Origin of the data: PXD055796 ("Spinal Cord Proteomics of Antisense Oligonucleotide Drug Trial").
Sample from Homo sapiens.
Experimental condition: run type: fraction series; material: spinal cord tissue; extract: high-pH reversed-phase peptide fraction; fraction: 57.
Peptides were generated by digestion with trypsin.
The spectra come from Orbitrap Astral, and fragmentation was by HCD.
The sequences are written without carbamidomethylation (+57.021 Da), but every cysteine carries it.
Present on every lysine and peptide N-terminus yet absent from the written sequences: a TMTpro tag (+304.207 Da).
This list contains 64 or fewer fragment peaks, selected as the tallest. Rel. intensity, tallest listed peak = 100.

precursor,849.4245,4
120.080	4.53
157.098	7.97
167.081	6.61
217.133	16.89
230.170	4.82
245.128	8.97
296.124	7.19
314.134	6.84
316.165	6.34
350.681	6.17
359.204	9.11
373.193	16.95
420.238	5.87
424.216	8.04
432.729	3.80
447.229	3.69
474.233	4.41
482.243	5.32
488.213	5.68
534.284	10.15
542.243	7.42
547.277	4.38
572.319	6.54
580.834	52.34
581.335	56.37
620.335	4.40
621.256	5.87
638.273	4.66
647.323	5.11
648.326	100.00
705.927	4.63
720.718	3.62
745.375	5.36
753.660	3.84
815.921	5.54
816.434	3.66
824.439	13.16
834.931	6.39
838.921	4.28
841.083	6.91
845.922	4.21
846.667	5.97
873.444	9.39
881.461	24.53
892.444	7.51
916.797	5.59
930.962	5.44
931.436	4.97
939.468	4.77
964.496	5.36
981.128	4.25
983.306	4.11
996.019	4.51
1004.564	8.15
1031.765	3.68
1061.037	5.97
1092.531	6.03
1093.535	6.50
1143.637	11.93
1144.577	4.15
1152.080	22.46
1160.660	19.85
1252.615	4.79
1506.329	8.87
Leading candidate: DGGNPFAEPSELDNPFQDPAVIQHRPSR, 90%
Modified residues: only the fixed ones
Theoretical neutral mass: 3393.6663 Da
Matched intensity: 64%
Organism: Homo sapiens
Precursor neutral mass: 3393.669 Da
Fragment matches:
| m/z | ion |
|---|---|
| 359.204 | y3 +PSR |
| 1160.660 | y10 |
| 580.834 | y10^2 |
| 824.439 | y14^2 |
| 881.461 | y15^2 +N |
| 1152.080 | y20^2 |
| 420.238 | b1 +D |
| 534.284 | b3 +GG |
| 648.326 | b4 +N |
| 745.375 | b5 +P |
| 892.444 | b6 +F |
| 1092.531 | b8 +AE |
| 245.128 | y2-17 |
| 1143.637 | y10-17 |
| 572.319 | y10-17^2 |
| 815.921 | y14-17^2 |
| 620.335 | a4 |
| 296.124 | internal-EPS-18 |
| 314.134 | internal-EPS |
| 316.165 | internal-PFA |
| 488.213 | internal-PFQD |
| 542.243 | internal-PSELD |
| 120.080 | Imm-F |
| 581.335 | y10^2 13C |
| 1093.535 | b8 13C |